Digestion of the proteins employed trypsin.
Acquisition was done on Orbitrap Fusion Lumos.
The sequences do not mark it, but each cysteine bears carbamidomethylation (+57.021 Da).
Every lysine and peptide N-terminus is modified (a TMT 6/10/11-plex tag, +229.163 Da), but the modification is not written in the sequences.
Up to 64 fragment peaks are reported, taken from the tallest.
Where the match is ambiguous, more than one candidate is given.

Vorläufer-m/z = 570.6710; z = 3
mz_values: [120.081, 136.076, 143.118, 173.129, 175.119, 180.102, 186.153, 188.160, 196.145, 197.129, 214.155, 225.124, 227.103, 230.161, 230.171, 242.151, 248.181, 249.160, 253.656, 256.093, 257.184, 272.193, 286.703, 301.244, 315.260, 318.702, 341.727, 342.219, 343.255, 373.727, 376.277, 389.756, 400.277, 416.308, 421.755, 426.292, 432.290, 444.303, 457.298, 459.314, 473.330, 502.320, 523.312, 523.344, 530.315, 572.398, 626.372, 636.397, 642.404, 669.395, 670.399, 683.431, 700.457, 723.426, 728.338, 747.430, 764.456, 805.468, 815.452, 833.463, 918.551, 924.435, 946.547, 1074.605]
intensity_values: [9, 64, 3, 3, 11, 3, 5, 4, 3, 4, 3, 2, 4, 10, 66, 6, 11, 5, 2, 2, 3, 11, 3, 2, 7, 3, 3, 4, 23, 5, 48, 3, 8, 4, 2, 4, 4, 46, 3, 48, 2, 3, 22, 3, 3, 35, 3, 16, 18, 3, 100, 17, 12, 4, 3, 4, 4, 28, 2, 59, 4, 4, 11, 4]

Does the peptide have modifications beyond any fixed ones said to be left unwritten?
Affirmative: oxidation on M9.

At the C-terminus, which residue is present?
The residue is lysine (K).

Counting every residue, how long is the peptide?
Length: 10 residues.

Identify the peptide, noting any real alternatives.
LTPEYLQLM(+15.99)K (very strong)

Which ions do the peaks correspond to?
376.277  y(1)
523.312  y(2)
636.397  y(3)
318.702  y(3)++
764.456  y(4)
343.255  b(1)
444.303  b(2)
670.399  b(4)
833.463  b(5)
946.547  b(6)
1074.605  b(7)
459.314  y(2)-CH4SO
572.398  y(3)-CH4SO
286.703  y(3)-CH4SO++
700.457  y(4)-CH4SO
747.430  y(4)-NH3
426.292  b(2)-H2O
523.344  b(3)-H2O
815.452  b(5)-H2O
315.260  a(1)
416.308  a(2)
642.404  a(4)
805.468  a(5)
918.551  a(6)
214.155  LQ-CO internal
227.103  PE internal
242.151  LQ internal
136.076  Y immonium
230.171  intact tag

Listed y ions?
y1, y2, y3 and y4.

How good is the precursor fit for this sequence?
By calculation the m/z is 570.6686, which means an error of +4.2 ppm.